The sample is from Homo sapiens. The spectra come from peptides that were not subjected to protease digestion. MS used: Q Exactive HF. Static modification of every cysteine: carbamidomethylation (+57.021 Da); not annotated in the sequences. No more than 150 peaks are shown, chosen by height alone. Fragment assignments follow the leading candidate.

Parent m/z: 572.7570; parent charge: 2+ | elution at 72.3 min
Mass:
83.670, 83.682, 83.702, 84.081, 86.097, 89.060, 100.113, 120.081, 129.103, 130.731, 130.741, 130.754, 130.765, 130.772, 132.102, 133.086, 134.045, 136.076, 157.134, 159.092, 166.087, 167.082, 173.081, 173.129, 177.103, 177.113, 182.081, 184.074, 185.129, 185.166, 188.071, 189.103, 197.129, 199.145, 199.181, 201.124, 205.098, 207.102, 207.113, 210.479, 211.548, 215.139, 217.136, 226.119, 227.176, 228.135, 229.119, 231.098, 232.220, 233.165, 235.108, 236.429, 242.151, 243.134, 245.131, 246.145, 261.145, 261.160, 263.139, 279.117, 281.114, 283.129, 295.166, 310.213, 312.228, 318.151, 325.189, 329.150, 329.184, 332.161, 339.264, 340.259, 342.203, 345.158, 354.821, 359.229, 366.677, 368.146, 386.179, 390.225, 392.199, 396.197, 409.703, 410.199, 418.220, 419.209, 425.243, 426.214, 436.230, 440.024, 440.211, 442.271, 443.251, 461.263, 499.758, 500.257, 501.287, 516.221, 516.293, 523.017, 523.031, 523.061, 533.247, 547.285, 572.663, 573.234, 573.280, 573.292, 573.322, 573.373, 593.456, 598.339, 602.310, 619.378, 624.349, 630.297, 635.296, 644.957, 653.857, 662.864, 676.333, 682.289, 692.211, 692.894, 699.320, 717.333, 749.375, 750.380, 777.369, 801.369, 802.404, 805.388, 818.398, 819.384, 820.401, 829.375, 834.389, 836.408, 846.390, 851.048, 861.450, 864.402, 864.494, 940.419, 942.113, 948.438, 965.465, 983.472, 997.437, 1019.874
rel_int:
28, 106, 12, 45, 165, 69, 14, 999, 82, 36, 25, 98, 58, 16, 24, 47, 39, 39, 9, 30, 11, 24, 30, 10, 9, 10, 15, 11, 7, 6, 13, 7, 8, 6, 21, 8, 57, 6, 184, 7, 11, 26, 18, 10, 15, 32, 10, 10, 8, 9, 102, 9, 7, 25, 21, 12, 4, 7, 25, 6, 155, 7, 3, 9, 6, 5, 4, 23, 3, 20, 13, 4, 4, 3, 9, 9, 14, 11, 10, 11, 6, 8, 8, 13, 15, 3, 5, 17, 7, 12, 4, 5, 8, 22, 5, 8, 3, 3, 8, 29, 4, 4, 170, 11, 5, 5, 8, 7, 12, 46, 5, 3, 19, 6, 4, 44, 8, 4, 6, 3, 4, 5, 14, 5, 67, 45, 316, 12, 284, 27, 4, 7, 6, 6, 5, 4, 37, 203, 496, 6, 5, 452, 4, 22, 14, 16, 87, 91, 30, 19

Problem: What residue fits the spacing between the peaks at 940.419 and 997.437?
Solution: Observed difference: 57.018. Matching residue: glycine (G). Residue mass: 57.021.

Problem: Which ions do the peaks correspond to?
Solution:
y1 134.045
y2 281.114
y3 368.146
y8 940.419
y9 997.437
b2 205.098
b4 418.220
b5 533.247
b6 630.297
b7 777.369
b8 864.402
b5-NH3 516.221
b8-H2O 846.390
a2 177.103
a4 390.225
a6 602.310
a7 749.375
a8 836.408
internal FS-CO 207.113
internal FS 235.108
internal PFS 332.161
internal GGRD 386.179
imm(F) 120.081
a7 M+1 750.380

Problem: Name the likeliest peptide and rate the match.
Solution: {"FGGRDPFSFD": "99%"}

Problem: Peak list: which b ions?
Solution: b2, b4, b5, b6, b7 and b8.